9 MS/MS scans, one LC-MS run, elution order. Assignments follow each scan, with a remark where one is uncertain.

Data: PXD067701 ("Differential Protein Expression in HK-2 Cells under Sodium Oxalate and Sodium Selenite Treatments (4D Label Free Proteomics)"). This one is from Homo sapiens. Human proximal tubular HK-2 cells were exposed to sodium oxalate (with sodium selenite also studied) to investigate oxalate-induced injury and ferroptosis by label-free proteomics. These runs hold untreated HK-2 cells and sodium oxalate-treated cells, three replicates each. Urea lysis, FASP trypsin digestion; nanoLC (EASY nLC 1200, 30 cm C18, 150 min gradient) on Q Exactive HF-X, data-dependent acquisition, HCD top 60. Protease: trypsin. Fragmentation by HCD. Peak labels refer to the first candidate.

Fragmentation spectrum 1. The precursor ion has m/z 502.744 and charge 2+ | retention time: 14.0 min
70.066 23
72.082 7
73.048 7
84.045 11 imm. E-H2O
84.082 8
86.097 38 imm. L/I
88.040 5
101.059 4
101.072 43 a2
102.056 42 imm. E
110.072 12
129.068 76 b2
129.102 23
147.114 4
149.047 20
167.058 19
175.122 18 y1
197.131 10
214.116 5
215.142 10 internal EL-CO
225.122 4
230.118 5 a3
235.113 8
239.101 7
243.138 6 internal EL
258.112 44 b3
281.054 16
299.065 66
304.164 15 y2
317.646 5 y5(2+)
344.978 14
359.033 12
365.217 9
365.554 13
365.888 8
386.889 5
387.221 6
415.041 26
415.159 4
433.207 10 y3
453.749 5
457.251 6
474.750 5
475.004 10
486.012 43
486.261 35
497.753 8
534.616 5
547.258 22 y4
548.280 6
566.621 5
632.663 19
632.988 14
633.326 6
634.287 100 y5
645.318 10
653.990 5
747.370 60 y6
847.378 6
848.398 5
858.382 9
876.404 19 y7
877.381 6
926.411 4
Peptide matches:
* GAELSNEER | 99%
Mods: none
Intensity explained: 48%
Precursor neutral mass: 1003.473 Da
Order taken from the database: G1-A2

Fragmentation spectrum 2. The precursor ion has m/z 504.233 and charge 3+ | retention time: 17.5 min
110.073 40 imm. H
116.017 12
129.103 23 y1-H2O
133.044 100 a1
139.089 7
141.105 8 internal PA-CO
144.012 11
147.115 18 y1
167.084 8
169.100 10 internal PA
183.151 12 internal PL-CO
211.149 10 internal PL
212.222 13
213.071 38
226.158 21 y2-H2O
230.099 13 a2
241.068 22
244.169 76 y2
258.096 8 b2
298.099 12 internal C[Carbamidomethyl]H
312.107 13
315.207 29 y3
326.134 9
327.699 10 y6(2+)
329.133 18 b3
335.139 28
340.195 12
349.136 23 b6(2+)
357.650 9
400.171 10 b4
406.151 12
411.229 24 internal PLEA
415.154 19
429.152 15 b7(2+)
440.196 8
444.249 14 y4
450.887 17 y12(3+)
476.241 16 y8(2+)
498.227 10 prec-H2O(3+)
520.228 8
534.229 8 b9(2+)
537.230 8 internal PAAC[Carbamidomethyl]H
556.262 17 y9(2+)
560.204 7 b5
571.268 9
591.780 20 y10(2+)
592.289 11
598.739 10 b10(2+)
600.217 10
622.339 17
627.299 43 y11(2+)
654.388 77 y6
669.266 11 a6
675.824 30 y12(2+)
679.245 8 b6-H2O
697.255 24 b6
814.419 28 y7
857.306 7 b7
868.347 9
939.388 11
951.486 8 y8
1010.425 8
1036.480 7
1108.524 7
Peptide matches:
* C[Carbamidomethyl]PAAC[Carbamidomethyl]HC[Carbamidomethyl]PLEAPK | 99%
Mods: carbamidomethylation on C1, carbamidomethylation on C5 and carbamidomethylation on C7
Intensity explained: 73%
Precursor neutral mass: 1509.677 Da
Order taken from the database: P8-L9

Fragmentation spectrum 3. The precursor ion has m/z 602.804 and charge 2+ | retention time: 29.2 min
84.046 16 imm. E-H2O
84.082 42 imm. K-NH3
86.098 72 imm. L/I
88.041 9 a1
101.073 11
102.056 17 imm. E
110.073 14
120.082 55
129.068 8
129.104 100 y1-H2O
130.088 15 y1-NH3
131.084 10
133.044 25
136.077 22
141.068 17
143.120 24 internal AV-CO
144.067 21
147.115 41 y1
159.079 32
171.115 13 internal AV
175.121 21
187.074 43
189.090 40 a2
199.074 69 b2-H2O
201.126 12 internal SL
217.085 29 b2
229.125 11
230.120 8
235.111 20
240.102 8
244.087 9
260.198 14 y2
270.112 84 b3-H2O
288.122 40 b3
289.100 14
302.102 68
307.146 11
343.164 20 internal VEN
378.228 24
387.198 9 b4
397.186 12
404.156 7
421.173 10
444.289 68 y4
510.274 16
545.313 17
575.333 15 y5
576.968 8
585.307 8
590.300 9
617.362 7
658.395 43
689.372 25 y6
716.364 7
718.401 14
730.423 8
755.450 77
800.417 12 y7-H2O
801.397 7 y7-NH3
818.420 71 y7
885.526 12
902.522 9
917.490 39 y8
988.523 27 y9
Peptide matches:
* DTAVENMPSLK | 99%
Mods: none
Intensity explained: 57%
Precursor neutral mass: 1203.593 Da
Order taken from the database: D1-T2, P8-S9

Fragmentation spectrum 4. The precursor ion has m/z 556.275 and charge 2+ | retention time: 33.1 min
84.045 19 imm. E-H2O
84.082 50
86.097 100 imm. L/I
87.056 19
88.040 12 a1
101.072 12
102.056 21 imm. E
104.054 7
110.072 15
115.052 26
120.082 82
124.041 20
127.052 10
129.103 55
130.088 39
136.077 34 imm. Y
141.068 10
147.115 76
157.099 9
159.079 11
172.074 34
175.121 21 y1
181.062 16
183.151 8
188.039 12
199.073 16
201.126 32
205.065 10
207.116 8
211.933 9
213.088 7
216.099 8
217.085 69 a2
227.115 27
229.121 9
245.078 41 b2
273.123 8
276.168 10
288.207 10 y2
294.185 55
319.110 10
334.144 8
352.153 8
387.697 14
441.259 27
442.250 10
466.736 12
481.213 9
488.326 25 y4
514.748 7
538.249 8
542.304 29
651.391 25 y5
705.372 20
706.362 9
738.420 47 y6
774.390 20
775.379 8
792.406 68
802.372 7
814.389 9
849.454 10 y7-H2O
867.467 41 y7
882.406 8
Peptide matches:
* DEESYSLLR | 99%
Mods: none
Intensity explained: 32%
Precursor neutral mass: 1110.535 Da
Order taken from the database: D1-E2, S6-L7

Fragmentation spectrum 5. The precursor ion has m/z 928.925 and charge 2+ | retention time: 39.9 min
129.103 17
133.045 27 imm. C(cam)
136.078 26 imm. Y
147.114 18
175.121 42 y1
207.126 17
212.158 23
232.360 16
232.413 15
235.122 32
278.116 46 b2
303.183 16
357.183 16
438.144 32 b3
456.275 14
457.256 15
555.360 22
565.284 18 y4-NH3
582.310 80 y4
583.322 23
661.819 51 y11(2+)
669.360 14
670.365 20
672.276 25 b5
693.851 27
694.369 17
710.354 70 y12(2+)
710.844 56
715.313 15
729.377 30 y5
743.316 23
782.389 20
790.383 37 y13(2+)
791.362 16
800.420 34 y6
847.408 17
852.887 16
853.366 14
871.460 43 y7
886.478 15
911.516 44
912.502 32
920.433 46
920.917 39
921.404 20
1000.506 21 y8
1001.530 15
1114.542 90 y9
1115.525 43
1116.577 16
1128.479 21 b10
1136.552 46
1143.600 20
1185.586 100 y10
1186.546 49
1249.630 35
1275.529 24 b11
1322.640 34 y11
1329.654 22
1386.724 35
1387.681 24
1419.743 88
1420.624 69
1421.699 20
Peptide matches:
* YNC[Carbamidomethyl]PHANEAAFPFYR | 99%
Mods: carbamidomethylation on C3
Intensity explained: 42%
Precursor neutral mass: 1855.835 Da
Order taken from the database: Y1-N2, P12-Y14

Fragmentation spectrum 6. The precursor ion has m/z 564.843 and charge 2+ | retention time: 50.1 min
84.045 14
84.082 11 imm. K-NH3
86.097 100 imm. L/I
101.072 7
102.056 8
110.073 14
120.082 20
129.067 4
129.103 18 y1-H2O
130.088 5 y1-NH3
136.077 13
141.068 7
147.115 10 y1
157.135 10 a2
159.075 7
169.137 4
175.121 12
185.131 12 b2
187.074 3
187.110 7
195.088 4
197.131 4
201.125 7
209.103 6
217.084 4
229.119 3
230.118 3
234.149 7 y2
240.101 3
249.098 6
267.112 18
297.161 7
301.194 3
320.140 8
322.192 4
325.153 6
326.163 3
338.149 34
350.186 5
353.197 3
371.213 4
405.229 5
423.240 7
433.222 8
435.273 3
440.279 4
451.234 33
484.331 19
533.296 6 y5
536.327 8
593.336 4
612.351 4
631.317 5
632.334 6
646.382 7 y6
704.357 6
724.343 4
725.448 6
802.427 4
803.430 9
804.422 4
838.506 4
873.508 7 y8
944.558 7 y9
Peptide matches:
* LAANLIAIDSK | 80%
Precursor neutral mass: 1127.671 Da

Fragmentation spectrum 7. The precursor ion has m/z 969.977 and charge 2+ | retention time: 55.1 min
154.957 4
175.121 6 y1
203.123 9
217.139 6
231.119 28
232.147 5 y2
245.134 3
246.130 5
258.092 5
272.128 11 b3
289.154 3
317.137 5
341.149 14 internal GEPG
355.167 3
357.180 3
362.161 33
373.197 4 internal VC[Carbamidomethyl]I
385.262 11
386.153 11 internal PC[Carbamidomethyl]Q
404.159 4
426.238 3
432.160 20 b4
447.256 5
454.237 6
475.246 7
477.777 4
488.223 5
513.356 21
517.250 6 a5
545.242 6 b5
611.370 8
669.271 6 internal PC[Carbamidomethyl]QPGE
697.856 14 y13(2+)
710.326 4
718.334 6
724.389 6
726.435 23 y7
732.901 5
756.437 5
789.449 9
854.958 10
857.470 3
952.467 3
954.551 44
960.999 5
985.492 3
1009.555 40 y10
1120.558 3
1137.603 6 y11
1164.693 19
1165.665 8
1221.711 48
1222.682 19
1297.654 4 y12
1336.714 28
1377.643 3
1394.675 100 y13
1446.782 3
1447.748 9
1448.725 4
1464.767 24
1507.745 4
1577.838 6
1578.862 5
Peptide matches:
* DGVC[Carbamidomethyl]IPC[Carbamidomethyl]QPGEPGQLVGR | 90%
Mods: carbamidomethylation on C4 and carbamidomethylation on C7
Intensity explained: 37%
Precursor neutral mass: 1937.939 Da
Order taken from the database: D1-V3, P9-E11, P12-V16

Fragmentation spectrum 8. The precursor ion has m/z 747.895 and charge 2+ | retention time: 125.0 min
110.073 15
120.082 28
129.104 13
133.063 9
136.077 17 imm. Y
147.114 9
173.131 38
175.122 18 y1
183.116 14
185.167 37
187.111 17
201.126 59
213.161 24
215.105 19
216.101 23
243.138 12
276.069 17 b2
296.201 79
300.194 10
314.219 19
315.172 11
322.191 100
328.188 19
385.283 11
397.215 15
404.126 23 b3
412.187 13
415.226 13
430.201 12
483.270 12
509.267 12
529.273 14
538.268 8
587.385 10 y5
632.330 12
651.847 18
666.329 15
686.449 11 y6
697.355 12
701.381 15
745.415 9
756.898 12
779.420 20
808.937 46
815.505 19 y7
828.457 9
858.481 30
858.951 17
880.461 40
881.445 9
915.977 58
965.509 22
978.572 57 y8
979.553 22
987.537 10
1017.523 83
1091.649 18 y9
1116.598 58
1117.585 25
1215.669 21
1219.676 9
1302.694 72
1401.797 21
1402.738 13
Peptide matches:
* DC[Carbamidomethyl]QIYEVLSVIR | 90%
Mods: carbamidomethylation on C2
Intensity explained: 12%
Precursor neutral mass: 1493.775 Da
Order taken from the database: D1-C2, L8-I11

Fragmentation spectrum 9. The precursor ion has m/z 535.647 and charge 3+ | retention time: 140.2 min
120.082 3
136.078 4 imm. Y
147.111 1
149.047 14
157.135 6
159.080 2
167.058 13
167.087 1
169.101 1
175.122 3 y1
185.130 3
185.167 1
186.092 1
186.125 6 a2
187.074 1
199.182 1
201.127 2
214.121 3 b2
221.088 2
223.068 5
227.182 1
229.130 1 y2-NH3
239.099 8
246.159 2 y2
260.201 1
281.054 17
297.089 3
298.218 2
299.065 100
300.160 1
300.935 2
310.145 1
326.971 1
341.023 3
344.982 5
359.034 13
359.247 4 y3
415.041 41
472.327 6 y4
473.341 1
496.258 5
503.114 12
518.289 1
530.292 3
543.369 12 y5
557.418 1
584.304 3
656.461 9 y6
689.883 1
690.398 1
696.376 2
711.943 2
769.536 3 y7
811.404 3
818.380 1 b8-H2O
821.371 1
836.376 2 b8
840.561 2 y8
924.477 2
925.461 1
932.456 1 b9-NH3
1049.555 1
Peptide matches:
* NVEATSYALLALLAR | 90%
Mods: none
Intensity explained: 17%
Precursor neutral mass: 1603.919 Da
Order taken from the database: N1-V2, E3-Y7